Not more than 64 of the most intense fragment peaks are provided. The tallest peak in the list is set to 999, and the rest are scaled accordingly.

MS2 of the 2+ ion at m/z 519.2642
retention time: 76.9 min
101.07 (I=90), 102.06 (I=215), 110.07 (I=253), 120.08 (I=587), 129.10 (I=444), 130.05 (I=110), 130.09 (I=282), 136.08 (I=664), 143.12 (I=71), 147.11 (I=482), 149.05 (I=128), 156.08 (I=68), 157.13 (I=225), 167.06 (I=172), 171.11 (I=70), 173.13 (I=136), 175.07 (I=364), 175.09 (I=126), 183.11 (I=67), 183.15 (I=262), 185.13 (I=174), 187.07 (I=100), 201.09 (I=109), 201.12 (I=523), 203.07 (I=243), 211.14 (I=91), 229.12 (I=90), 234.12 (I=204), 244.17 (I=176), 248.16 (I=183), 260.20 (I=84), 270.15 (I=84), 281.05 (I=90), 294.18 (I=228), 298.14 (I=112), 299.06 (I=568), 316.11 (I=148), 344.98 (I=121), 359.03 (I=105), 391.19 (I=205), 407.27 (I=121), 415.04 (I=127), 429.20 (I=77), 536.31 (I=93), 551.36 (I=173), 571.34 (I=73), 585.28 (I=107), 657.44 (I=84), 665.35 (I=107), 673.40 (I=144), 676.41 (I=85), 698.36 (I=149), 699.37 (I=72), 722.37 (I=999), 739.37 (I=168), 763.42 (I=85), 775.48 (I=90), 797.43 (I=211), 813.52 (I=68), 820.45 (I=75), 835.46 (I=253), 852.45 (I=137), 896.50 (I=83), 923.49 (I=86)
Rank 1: DSLGEELFK
How sure: 0.99
Close rivals: none found
Calculated monoisotopic mass: 1036.5077 Da | Explained intensity: 39% | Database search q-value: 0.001 | Order not shown by the fragments: D1-S2
Annotation: y6 (722.37), immonium F (120.08), y1 (147.11), y1-H2O (129.10), a2 (175.07), y1-NH3 (130.09), y7 (835.46), b2 (203.07), y2 (294.18), immonium E (102.06), int(GEE) (316.11), y3 (407.27), b3-H2O (298.14), y5 (665.35), y4 (536.31), int(LGEE) (429.20)

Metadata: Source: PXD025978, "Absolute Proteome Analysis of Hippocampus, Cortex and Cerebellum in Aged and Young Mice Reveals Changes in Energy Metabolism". Species sampled: Mus musculus. Sample details: strain: C57BL/10J; extract: SDS lysate, MED FASP LysC and trypsin digest. Proteins were digested with trypsin. Peptides were fragmented with HCD and the spectra were recorded on Q Exactive HF.